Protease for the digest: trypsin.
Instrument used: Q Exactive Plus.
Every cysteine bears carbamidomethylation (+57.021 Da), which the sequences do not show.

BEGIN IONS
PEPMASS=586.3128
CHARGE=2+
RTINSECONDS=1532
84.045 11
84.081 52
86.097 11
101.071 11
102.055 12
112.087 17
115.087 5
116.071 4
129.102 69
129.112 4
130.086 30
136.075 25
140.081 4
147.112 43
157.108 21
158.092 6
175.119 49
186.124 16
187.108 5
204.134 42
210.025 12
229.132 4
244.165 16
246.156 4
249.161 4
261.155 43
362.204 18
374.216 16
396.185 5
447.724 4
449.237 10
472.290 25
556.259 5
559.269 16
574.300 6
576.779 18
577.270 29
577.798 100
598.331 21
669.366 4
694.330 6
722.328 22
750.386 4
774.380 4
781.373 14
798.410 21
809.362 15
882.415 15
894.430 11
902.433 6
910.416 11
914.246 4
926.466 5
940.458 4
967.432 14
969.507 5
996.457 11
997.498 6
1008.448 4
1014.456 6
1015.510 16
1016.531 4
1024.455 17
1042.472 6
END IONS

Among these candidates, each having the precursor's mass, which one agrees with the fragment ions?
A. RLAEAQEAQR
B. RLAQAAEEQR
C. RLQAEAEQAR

C.

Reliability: firm
Matched peaks:
- 84.045: imm E-H2O
- 86.097: imm L/I
- 101.071: imm Q
- 102.055: imm E
- 112.087: imm R-NH3
- 129.112: a1
- 157.108: y1-H2O
- 158.092: y1-NH3
- 175.119: y1
- 229.132: y2-NH3
- 246.156: y2
- 374.216: y3
- 574.300: y5
- 577.798: precursor-NH3^2+
- 598.331: b5
- 669.366: b6
- 774.380: y7
- 781.373: b7-NH3
- 798.410: b7
- 902.433: y8
- 926.466: b8
- 969.507: a9
- 997.498: b9
- 1015.510: y9
Probably co-isolated: RPSSMYSTGGK, 2+, precursor 585.78. Ions: y1 147.112, y2 204.134, y3 261.155, y4 362.204, y5 449.237, b5 559.269, b6 722.328, b7 809.362, b9 967.432, y10 1014.456, b10 1024.455